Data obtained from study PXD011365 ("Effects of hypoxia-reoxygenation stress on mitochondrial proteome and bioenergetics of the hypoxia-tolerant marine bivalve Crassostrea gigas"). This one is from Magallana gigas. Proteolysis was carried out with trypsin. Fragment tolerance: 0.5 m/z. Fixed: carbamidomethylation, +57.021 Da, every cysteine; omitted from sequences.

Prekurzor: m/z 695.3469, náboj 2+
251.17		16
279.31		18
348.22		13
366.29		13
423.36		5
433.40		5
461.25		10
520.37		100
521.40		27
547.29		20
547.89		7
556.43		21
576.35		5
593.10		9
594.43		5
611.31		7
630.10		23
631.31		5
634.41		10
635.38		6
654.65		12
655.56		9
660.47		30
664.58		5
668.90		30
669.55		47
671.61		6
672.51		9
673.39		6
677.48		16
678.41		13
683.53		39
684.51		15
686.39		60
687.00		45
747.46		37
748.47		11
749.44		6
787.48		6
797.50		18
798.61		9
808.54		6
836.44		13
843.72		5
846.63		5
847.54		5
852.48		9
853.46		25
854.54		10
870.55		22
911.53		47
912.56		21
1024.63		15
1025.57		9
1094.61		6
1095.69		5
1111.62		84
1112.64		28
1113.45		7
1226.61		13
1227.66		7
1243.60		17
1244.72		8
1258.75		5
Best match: MFSLNNYPYIK [very high]
Modified residues: none
Elemental formula: C66H96N14O17S
Mass error: -0.4 ppm
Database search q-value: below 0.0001
Precursor neutral mass: 1388.679 Da
Peaks accounted for:
251.17		16 a2
279.31		18 b2
348.22		13 b3-H2O
366.29		13 b3
423.36		5 y3
433.40		5 n/a
461.25		10 b4-H2O
520.37		100 y4
521.40		27 y4 M+1
547.29		20 n/a
547.89		7 n/a
556.43		21 y9 2+
576.35		5 b5-NH3
593.10		9 n/a
594.43		5 n/a
611.31		7 n/a
630.10		23 y10 2+
631.31		5 n/a
634.41		10 n/a
635.38		6 n/a
654.65		12 n/a
655.56		9 n/a
660.47		30 n/a
664.58		5 n/a
668.90		30 n/a
669.55		47 n/a
671.61		6 n/a
672.51		9 n/a
673.39		6 n/a
677.48		16 n/a
678.41		13 n/a
683.53		39 y5
684.51		15 y5 M+1
686.39		60 p-H2O 2+
687.00		45 n/a
747.46		37 n/a
748.47		11 n/a
749.44		6 n/a
787.48		6 n/a
797.50		18 y6
798.61		9 y6 M+1
808.54		6 n/a
836.44		13 n/a
843.72		5 n/a
846.63		5 n/a
847.54		5 n/a
852.48		9 b7-H2O
853.46		25 b7-NH3
854.54		10 b7-NH3 M+1
870.55		22 b7
911.53		47 y7
912.56		21 y7 M+1
1024.63		15 y8
1025.57		9 y8 M+1
1094.61		6 y9-NH3
1095.69		5 y9-NH3 M+1
1111.62		84 y9
1112.64		28 y9 M+1
1113.45		7 n/a
1226.61		13 b10-NH3
1227.66		7 b10-NH3 M+1
1243.60		17 b10
1244.72		8 b10 M+1
1258.75		5 y10